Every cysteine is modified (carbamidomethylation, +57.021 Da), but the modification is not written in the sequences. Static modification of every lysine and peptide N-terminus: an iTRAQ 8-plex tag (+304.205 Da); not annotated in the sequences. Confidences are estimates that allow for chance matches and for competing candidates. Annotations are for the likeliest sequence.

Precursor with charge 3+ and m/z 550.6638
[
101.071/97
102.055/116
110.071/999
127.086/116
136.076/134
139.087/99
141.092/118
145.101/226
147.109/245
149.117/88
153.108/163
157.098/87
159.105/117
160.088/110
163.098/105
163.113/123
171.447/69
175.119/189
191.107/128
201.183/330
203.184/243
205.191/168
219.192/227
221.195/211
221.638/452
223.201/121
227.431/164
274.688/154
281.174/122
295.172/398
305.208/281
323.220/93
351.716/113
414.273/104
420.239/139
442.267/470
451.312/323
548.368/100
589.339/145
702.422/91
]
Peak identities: 451.312 -> y1 +K; 548.368 -> y2 +P; 274.688 -> y2++; 442.267 -> b1 +H; 221.638 -> b1++; 589.339 -> b2 +F; 295.172 -> b2++; 702.422 -> b3 +L; 351.716 -> b3++; 414.273 -> a1; 102.055 -> imm. E; 110.071 -> imm. H
Putative IDs: {"HFLIETGPK": "85%", "something unlisted": "15%"}
Theoretical neutral mass: 1648.9762 Da
Precursor error: -4.0 ppm
Neutral mass: 1648.970 Da

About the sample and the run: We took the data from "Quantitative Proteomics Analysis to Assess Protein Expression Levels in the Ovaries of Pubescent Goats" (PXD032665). The sample was obtained from Capra hircus. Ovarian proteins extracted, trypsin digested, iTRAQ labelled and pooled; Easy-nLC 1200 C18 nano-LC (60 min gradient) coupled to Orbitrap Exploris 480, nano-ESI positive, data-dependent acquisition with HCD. Sample details: strain: Anhui white goat; material: ovary; itraq mix: prepubertal and pubertal ovaries. Enzyme: trypsin.